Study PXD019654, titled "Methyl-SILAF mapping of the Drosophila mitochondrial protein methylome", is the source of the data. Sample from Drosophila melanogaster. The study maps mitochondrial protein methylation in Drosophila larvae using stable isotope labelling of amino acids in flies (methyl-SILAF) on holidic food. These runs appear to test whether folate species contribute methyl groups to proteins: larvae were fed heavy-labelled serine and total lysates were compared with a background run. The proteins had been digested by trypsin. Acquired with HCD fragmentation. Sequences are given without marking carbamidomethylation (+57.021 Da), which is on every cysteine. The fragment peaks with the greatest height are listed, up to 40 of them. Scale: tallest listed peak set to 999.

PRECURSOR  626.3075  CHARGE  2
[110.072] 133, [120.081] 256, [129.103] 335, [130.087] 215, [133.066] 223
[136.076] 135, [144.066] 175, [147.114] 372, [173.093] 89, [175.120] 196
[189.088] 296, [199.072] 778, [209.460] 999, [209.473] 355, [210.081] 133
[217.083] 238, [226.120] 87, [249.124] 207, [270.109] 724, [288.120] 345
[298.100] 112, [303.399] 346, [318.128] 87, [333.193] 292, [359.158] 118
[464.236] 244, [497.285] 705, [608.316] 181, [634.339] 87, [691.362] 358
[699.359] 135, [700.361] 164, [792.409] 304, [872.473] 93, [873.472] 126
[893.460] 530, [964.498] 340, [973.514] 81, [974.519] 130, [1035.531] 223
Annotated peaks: 129.103 [y1-H2O], 130.087 [y1-NH3], 147.114 [y1], 173.093 [int(TA)], 189.088 [a2], 199.072 [b2-H2O], 217.083 [b2], 270.109 [b3-H2O], 288.120 [b3], 318.128 [int(MW)], 333.193 [y2], 359.158 [b4], 464.236 [y3], 634.339 [y5], 691.362 [y6], 792.409 [y7], 893.460 [y8], 964.498 [y9], 1035.531 [y10]
Proposed sequence: DTAATTGGIMWK (99%)
PTMs: none | Chemical formula: C54H86N14O18S | Calculated monoisotopic mass: 1250.5965 Da | Error: +3.1 ppm | Matched intensity: 55% | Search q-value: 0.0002 | From protein: V-type proton ATPase subunit S1 (VhaAC45, Q7JR49) | Residues: 186-197 | Species: Drosophila melanogaster | Order not fixed by the main ion series: D1-T2, G8-I9